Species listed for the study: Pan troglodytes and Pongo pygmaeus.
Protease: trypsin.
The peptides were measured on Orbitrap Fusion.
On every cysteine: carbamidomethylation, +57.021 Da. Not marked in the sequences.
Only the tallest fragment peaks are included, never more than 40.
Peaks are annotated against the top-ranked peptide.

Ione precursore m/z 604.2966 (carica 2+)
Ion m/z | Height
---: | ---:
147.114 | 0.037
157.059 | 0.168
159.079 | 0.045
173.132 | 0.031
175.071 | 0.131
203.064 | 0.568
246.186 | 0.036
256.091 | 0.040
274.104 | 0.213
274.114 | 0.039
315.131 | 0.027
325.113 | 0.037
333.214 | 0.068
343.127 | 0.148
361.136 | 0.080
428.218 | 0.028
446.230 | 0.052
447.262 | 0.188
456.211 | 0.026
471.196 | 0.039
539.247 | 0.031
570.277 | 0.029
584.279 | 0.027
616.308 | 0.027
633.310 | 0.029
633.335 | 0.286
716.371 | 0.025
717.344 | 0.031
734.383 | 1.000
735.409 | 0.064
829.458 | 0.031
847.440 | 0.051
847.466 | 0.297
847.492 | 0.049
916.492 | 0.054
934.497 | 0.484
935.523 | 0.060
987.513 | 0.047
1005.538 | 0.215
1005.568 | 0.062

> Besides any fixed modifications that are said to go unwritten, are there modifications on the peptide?
None to report.

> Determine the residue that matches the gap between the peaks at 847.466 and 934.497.
That is a gap of 87.031, so it matches serine (S) (residue mass 87.032).

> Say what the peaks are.
y1 = 147.114; y2 = 246.186; y3 = 333.214; y4 = 447.262; y5 = 633.335; y6 = 734.383; y7 = 847.466; y8 = 934.497; y9 = 1005.538; b2 = 203.064; b3 = 274.104; b4 = 361.136; y5-NH3 = 616.308; y6-H2O = 716.371; y7-H2O = 829.458; y8-H2O = 916.492; y9-H2O = 987.513; b3-H2O = 256.091; b4-H2O = 343.127; b5-H2O = 456.211; a2 = 175.071

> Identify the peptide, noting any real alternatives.
SDASLTWNSVK
Confidence: 0.99

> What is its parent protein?
Lactotransferrin (CK820_G0005229, A0A2J8PAE9, Pan troglodytes), residues 475 to 485 (not unique: other genes encoding it, 1).

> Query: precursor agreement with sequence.
Error -7.8 ppm vs. calculated m/z 604.3013.

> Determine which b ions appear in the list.
b2, b3 and b4.